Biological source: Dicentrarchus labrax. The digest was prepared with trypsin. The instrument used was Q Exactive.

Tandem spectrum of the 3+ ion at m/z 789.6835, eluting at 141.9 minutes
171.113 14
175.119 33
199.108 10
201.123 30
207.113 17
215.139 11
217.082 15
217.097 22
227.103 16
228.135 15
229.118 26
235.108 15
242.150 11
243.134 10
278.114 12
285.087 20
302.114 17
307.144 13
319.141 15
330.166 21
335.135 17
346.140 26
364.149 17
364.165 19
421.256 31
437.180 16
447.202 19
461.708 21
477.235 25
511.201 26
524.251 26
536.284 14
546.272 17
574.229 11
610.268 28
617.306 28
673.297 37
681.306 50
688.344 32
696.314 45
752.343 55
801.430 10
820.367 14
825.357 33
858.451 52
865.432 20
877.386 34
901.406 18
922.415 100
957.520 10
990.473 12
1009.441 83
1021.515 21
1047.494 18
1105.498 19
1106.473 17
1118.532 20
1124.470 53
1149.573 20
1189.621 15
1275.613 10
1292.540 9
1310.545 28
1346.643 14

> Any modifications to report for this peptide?
Yes, list carbamidomethylation on C15.

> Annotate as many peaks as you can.
175.119 y1, 207.113 a2, 217.097 b2-H2O, 235.108 b2, 319.141 int(NGF), 330.166 int(SEL), 335.135 int(YNG), 346.140 b3-H2O, 364.149 b3, 421.256 y3, 461.708 y7 2+, 477.235 b4, 536.284 y4, 696.314 y5, 825.357 y6, 922.415 y7, 1009.441 y8, 1124.470 y9, 1292.540 y10-H2O, 1310.545 y10

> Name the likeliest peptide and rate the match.
FSELVYNGFWDSPEC(cam)DFVR (firm)
Further peaks fit a co-eluting peptide: VEPGSTC(cam)AVFGLGAVGLAAVM(ox)GC(cam)K (3+), giving 229.118 b2, 307.144 y2, 364.165 y3, 511.201 y4, 610.268 y5, 681.306 y6, 752.343 y7, 865.432 y8, 901.406 b9, 1021.515 y10, 1105.498 b11, 1149.573 y12, 1275.613 b13, 1346.643 b14